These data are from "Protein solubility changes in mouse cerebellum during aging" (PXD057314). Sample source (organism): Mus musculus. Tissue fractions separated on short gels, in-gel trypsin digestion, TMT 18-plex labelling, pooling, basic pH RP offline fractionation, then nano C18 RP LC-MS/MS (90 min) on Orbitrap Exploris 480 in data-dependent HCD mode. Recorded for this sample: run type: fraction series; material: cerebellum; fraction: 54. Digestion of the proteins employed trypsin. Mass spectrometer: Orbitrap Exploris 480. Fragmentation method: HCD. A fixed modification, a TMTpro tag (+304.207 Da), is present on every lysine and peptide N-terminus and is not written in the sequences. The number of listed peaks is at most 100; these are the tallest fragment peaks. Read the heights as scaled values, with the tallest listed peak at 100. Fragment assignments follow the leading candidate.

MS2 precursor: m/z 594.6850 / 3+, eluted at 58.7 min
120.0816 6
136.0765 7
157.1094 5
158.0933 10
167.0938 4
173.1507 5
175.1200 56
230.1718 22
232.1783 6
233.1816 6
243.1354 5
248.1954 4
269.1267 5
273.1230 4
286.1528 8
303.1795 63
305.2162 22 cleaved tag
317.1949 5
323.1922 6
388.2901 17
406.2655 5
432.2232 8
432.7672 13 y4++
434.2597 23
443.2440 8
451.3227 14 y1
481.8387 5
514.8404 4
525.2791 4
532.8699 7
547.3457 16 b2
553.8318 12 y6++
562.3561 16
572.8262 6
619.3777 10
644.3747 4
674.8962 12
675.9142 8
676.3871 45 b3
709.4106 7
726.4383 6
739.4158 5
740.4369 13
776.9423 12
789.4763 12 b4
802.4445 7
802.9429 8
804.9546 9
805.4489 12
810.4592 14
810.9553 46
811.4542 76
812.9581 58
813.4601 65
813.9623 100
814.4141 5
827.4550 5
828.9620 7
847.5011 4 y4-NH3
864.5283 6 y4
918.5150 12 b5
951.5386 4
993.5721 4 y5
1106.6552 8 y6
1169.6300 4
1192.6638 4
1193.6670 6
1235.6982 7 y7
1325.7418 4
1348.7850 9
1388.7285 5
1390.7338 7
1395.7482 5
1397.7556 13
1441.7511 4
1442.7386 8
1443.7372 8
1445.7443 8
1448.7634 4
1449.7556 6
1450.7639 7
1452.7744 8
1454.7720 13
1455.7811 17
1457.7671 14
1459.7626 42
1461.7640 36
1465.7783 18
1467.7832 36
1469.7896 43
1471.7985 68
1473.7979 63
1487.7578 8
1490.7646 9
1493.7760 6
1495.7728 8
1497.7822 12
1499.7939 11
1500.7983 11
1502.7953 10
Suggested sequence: IEELEIWNK
ID confidence: strong, 85%
Explained intensity: 11% | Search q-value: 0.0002 | Observed mass: 1781.033 Da